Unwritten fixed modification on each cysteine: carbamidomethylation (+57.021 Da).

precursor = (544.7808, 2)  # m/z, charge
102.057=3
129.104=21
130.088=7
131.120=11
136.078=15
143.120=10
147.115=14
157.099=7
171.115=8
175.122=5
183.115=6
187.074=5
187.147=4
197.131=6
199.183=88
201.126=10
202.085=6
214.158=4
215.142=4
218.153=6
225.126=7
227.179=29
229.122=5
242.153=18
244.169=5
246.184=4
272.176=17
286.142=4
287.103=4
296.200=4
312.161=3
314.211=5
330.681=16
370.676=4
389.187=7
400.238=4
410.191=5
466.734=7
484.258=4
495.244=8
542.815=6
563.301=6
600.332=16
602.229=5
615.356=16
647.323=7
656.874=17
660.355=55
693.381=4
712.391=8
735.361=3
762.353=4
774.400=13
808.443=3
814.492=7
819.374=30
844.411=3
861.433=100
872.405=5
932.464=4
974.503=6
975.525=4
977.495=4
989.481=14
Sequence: VGIGDYHEAK
Estimated confidence: firm, 99%
Runners-up: none close
Precursor error: +15.8 ppm
Intensity explained: 23%
Order not fixed by the main ion series: H7-E8
What each peak is:
102.057  E immonium
129.104  a2
130.088  y1-NH3
136.078  Y immonium
147.115  y1
157.099  b2
201.126  y2-NH3
218.153  y2
286.142  internal IGD
410.191  y7^2
466.734  y8^2
484.258  y4
495.244  y9^2
647.323  y5
762.353  y6
819.374  y7
932.464  y8
989.481  y9

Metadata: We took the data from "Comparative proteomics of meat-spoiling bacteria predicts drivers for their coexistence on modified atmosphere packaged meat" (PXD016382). Sample conditions: material: bacterial cells; medium: meat simulation medium; time: exponential growth phase. The proteins had been digested by trypsin. MS2 spectra: HCD, acquired on Q Exactive HF-X.